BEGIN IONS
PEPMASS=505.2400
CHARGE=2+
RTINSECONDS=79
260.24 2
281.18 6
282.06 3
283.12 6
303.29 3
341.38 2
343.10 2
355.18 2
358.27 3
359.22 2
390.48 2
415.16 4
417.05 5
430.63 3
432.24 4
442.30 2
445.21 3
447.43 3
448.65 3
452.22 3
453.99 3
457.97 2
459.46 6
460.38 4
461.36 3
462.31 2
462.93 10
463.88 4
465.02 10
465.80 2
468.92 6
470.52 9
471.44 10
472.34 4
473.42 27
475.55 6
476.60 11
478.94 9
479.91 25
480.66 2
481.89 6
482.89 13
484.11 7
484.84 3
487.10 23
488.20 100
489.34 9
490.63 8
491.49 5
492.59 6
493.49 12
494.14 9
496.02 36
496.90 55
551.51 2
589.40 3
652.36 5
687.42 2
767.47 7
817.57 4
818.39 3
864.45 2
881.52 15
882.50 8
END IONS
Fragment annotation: 303.29 (y2), 652.36 (y5), 767.47 (y6), 881.52 (y7), 358.27 (b3), 459.46 (b4), 442.30 (b4-17), 817.57 (b7-18), 496.02 (prec-18^2+), 882.50 (y7 isotope)
Best hit: KNDTTM[+15.9949]QR
Reliability: 98%
Theoretical neutral mass: 1008.4658 Da
Error: -0.4 ppm
Cleavages seen: 5 of 7
Residues the ladder does not order: T5-M6, Q7-R8

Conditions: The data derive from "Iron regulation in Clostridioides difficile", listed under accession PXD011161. This sample is of Clostridioides difficile 050-P50-2011 origin. Cells lysed by sonication in urea/thiourea/CHAPS buffer, acetone precipitation, SDS-PAGE with lanes cut into 10 slices, in-gel trypsin digestion; nanoLC (self-packed C18, 80 min acetic acid/acetonitrile gradient) on an Orbitrap Elite. Experimental condition: material: cells (cytoplasmic proteome); genotype: wild type; treatment: high iron; dose: 15 µM iron; time: exponential growth phase; medium: Clostridium difficile minimal medium (CDMM). The enzyme used for digestion was trypsin. The peptide ions were fragmented by CID; the mass spectrometer was LTQ Orbitrap Elite. Fragment masses are of low resolution, good to about 0.5 m/z.